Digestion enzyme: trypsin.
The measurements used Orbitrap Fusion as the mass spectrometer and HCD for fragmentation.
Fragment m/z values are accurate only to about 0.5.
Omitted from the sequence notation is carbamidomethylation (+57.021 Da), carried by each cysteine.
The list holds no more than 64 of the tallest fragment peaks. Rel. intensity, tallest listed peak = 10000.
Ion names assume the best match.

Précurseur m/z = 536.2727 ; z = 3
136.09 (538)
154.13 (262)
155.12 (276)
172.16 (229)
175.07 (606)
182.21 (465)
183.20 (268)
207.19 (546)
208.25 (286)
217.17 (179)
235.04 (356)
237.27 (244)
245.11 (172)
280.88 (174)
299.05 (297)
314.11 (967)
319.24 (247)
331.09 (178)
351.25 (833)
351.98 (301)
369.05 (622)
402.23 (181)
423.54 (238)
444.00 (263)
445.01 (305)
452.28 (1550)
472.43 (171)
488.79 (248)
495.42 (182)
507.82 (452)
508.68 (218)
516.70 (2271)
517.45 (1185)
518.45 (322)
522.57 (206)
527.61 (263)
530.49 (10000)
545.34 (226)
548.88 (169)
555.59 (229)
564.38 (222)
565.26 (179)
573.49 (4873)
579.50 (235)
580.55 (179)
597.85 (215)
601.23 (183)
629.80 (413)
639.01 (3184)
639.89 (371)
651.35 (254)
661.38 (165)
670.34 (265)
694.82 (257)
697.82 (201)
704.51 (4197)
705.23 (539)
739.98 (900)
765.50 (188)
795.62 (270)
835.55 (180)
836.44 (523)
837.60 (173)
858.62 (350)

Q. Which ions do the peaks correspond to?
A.
175.07  y1
545.34  y5
351.25  y6++
452.28  y8++
516.70  y9++
573.49  y10++
639.01  y11++
704.51  y12++
739.98  y13++
314.11  b3-NH3
172.16  a2
530.49  prec-H2O+++

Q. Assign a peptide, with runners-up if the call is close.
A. {"QAMMLESDRASVLR": "firm, 99%"}

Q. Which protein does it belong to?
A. Glutathione-dependent formaldehyde dehydrogenase (BK022_12755, A0A1S1P5N7), residues 281 to 294; number of other genes with the same peptide: 2.

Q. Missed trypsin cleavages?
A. Yes, 1: after R9.

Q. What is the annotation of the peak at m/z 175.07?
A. m/z: 175.07 | Ion: y1 | Description: the last residue (R), charge 1+